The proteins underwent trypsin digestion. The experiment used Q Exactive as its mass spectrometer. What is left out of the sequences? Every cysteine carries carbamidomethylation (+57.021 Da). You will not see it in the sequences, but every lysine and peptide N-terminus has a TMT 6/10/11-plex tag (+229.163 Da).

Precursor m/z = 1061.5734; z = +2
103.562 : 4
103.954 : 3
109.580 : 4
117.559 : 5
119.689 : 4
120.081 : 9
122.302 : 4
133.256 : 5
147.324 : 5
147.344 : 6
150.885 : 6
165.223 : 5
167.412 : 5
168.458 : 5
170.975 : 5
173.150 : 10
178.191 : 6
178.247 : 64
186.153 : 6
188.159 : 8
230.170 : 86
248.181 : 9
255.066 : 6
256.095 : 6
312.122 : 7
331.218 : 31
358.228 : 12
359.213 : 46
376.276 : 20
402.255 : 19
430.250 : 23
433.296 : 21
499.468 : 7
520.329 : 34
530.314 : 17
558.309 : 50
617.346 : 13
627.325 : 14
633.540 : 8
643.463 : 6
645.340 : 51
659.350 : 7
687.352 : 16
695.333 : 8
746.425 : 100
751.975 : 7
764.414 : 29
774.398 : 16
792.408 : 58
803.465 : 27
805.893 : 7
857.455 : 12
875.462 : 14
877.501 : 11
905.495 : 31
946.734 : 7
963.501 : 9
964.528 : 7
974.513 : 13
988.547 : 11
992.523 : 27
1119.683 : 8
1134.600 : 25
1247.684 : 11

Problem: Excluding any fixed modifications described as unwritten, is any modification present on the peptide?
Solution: No, none.

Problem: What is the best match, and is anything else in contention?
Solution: EAQSFISAAIEPESGK
Estimated probability: 99%

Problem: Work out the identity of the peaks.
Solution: y(1) 376.28, y(2) 433.30, y(3) 520.33, y(5) 746.43, y(6) 875.46, y(7) 988.55, b(1) 359.21, b(2) 430.25, b(3) 558.31, b(4) 645.34, b(5) 792.41, b(6) 905.50, b(7) 992.52, b(9) 1134.60, b(10) 1247.68, y(6)-H2O 857.46, b(4)-H2O 627.33, b(5)-H2O 774.40, b(7)-H2O 974.51, a(1) 331.22, a(2) 402.26, a(3) 530.31, a(4) 617.35, a(5) 764.41, a(6) 877.50, a(7) 964.53, F immonium 120.08, whole tag 230.17

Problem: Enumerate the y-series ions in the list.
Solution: y1, y2, y3, y5, y6 and y7.

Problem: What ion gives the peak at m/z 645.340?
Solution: m/z 645.340: b(4), the first 4 residues (EAQS), charge 1+.